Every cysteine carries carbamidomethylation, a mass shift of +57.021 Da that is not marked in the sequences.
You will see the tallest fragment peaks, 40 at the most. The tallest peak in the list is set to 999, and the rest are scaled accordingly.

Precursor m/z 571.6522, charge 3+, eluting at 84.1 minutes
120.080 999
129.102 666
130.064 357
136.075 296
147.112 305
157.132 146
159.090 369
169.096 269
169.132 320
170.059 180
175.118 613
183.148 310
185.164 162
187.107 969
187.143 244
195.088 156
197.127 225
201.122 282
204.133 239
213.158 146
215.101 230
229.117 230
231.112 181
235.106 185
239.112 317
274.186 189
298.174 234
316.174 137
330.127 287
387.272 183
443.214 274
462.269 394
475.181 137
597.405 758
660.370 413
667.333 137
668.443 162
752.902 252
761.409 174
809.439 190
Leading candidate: DVDLIVTPVTPTPAFK, probability 0.90
Formula: C80H129N17O24
Error: -2.8 ppm
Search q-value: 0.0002
Protein: Glutamyl-tRNA(Gln) amidotransferase subunit A (gatA, A0A0K2GG32)
Location: 396-411
Protein's organism: Nitrospira moscoviensis
Observed mass: 1711.935 Da
Order not shown by the fragments: D1-V2, I5-V9, P11-T12, P13-F15
Peak annotations:
- 147.112: y1
- 462.269: y4
- 660.370: y6
- 761.409: y7
- 215.101: b2
- 330.127: b3
- 443.214: b4
- 129.102: y1-H2O
- 187.107: a2
- 298.174: internal-VTP
- 120.080: imm. F

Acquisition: Sample species: Nitrospira moscoviensis. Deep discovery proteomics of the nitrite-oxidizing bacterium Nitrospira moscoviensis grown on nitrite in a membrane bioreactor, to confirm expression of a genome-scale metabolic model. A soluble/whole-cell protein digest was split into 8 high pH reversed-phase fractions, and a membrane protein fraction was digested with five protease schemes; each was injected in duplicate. The proteins underwent trypsin digestion. Instrument: Q Exactive.